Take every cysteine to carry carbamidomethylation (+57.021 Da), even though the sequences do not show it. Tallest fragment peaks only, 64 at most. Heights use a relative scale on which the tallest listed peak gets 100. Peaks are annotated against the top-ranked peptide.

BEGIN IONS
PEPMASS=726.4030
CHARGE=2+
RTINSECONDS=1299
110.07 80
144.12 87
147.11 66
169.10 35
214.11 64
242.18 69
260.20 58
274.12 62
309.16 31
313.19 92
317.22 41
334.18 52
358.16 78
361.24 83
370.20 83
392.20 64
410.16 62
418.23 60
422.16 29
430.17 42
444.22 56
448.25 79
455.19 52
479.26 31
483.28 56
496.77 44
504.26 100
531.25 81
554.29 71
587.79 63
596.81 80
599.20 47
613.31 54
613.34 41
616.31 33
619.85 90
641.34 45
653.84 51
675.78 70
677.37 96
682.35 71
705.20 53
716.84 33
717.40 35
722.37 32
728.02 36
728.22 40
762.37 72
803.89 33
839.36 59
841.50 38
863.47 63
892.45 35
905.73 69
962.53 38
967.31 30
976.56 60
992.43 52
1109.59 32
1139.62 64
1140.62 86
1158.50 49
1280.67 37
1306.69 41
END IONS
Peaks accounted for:
m/z 147.11: y1 +K
m/z 260.20: y2 +L
m/z 361.24: y3 +T
m/z 976.56: y8
m/z 1139.62: y9 +Y
m/z 619.85: y10++ +V
m/z 214.11: b2 +VN
m/z 313.19: b3 +V
m/z 613.31: b5 +YH
m/z 962.53: b8 +HLV
m/z 596.81: b10++ +ET
m/z 242.18: y2-H2O
m/z 717.40: p-H2O++
m/z 110.07: H immonium
m/z 1140.62: y9 M+1
Peptide matches:
1. VNVYHHLVETLK | 99%
PTMs: none
Calculated monoisotopic mass: 1450.7932 Da
Precursor error: -1.2 ppm
Share of listed intensity explained: 28%
Bonds covered: 8 of 11
Species: Homo sapiens
Precursor neutral mass: 1450.791 Da

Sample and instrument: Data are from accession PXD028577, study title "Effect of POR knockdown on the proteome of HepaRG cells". The sample derives from Homo sapiens. Peptides were produced with trypsin as the protease. Run on 6550 iFunnel Q-TOF LC/MS.